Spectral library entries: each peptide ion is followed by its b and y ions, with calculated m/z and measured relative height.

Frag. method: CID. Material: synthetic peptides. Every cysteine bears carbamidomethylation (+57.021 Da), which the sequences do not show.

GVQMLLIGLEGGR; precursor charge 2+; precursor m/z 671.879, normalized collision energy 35
232.140 3 y2
285.156 3 b3
289.162 18 y3
351.201 1 y7^2
416.196 3 b4
418.204 29 y4
529.280 15 b5
531.289 34 y5
588.310 100 y6
593.834 10 y11^2
642.364 36 b6
643.368 13 y12^2
701.394 35 y7
755.448 82 b7
812.470 30 b8
814.478 23 y8
925.554 28 b9
927.562 6 y9
1054.597 25 b10
1058.603 5 y10
1111.618 7 b11
1168.639 3 b12
1186.661 1 y11

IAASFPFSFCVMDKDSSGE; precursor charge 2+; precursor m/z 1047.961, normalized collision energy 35
343.198 2 b4
379.146 2 y4
484.205 1 y9^2
490.266 12 b5
494.173 2 y5
564.221 1 y10^2
587.319 2 b6
622.268 10 y6
637.755 1 y11^2
681.271 1 y12^2
734.387 2 b7
737.295 15 y7
754.805 1 y13^2
801.378 2 b14^2
803.332 43 y14^2
821.419 2 b8
858.892 6 b15^2
868.335 28 y8
876.866 33 y15^2
902.408 6 b16^2
920.382 13 y16^2
945.924 5 b17^2
955.900 38 y17^2
967.404 13 y9
968.488 6 b9
974.434 4 b18^2
991.419 7 y18^2
1127.434 25 y10
1128.518 10 b10
1227.587 10 b11
1274.503 16 y11
1358.627 3 b12
1361.535 26 y12
1473.654 8 b13
1508.603 5 y13
1601.749 3 b14
1605.656 100 y14
1716.776 7 b15
1752.724 7 y15
1803.808 2 b16
1839.756 2 y16
1890.840 1 b17
1910.794 1 y17
1947.862 1 b18
1981.831 1 y18

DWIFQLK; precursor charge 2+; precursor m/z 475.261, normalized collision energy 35
147.113 2 y1
260.197 5 y2
302.114 69 b2
324.708 1 y5^2
388.255 9 y3
415.198 21 b3
417.747 3 y6^2
535.324 82 y4
562.266 4 b4
648.408 100 y5
690.325 3 b5
803.409 5 b6
834.487 1 y6

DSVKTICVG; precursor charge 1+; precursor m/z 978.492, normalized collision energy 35
302.135 1 b3
335.138 1 y3
430.230 5 b4
448.222 1 y4
531.277 14 b5
549.270 2 y5
644.361 31 b6
677.365 18 y6
776.433 7 y7
804.392 20 b7
863.466 100 y8
903.460 75 b8

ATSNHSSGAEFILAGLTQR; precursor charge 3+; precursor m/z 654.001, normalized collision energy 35
256.117 1 b5^2
259.158 1 y4^2
260.124 1 b3
299.633 2 b6^2
303.178 9 y2
323.188 1 y6^2
343.149 1 b7^2
371.659 3 b8^2
374.167 3 b4
379.730 4 y7^2
404.225 36 y3
436.272 4 y8^2
471.699 4 b10^2
511.226 6 b5
517.309 18 y4
545.233 14 b11^2
574.327 83 y10^2
574.331 83 y5
598.258 5 b6
601.775 48 b12^2
638.356 6 y12^2
645.368 86 y6
658.318 7 b13^2
685.290 8 b7
693.836 100 b14^2
722.347 43 b15^2
725.388 5 y14^2
758.452 24 y7
778.889 48 b16^2
793.918 6 y15^2
829.413 38 b17^2
850.939 1 y16^2
871.536 5 y8
893.442 15 b18^2
894.455 6 y17^2
942.391 2 b10
1018.604 1 y9
1089.460 4 b11
1202.544 6 b12
1315.628 1 b13
1386.665 1 b14

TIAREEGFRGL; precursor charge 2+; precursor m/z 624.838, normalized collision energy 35
189.123 2 y2
215.139 13 b2
286.164 3 b5^2
286.176 3 b3
345.224 6 y3
379.196 1 b7^2
404.203 1 y7^2
442.277 14 b4
452.730 2 b8^2
482.254 5 y8^2
492.293 7 y4
517.773 13 y9^2
530.780 100 b9^2
549.314 74 y5
559.291 26 b10^2
571.320 32 b5
574.315 7 y10^2
678.357 38 y6
700.362 56 b6
757.384 6 b7
807.400 31 y7
904.452 22 b8
1034.538 1 y9

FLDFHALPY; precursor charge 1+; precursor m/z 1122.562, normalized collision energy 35
376.187 1 b3
392.218 1 y3
463.255 1 y4
523.255 1 b4
600.314 1 y5
660.314 4 b5
731.351 27 b6
747.382 2 y6
844.435 100 b7
862.409 1 y7
941.488 3 b8
975.493 1 y8

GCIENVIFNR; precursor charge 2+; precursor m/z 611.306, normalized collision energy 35
175.119 1 y1
218.059 10 b2
289.162 17 y2
331.143 10 b3
436.230 91 y3
446.238 1 y7^2
460.186 12 b4
502.780 6 y8^2
549.314 100 y4
574.229 6 b5
582.795 3 y9^2
648.383 14 y5
673.297 42 b6
762.426 33 y6
786.381 33 b7
891.468 50 y7
933.450 17 b8
1004.552 29 y8
1047.493 6 b9

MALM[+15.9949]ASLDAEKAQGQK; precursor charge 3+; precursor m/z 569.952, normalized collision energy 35
203.085 5 b2
266.148 1 y5^2
275.171 1 y2
316.169 7 b3
330.195 1 y6^2
332.193 3 y3
430.235 10 y8^2
460.251 3 y4
463.204 7 b4
487.749 6 y9^2
531.289 10 y5
534.241 12 b5
544.291 14 y10^2
587.807 13 y11^2
589.283 1 b11^2
621.273 5 b6
659.383 11 y6
696.843 73 y13^2
717.342 9 b14^2
734.358 68 b7
753.385 100 y14^2
781.371 9 b15^2
788.904 71 y15^2
849.384 1 b8
859.463 3 y8
920.422 1 b9
974.490 2 y9
1049.464 1 b10
1087.574 1 y10
1174.606 1 y11
1245.643 1 y12
1376.655 1 b13

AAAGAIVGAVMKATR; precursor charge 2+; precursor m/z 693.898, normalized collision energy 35
214.119 1 b3
271.140 6 b4
276.167 3 y2
342.177 15 b5
347.204 6 y3
417.237 6 y8^2
455.261 19 b6
466.771 4 y9^2
475.299 11 y4
523.313 13 y10^2
554.330 9 b7
556.318 4 b13^2
558.832 15 y11^2
587.342 21 y12^2
606.339 14 y5
611.351 8 b8
622.861 27 y13^2
658.379 11 y14^2
682.388 4 b9
705.408 11 y6
776.445 17 y7
781.457 6 b10
833.466 100 y8
912.497 5 b11
932.535 80 y9
1040.592 2 b12
1045.619 26 y10
1111.629 3 b13
1116.656 3 y11
1173.677 3 y12
1212.677 6 b14
1244.714 1 y13

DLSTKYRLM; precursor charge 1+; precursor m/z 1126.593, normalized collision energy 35
316.150 1 b3
417.198 1 b4
419.243 1 y3
545.293 1 b5
582.307 2 y4
708.356 3 b6
710.402 2 y5
811.449 2 y6
864.457 15 b7
898.482 4 y7
977.541 9 b8
1011.566 100 y8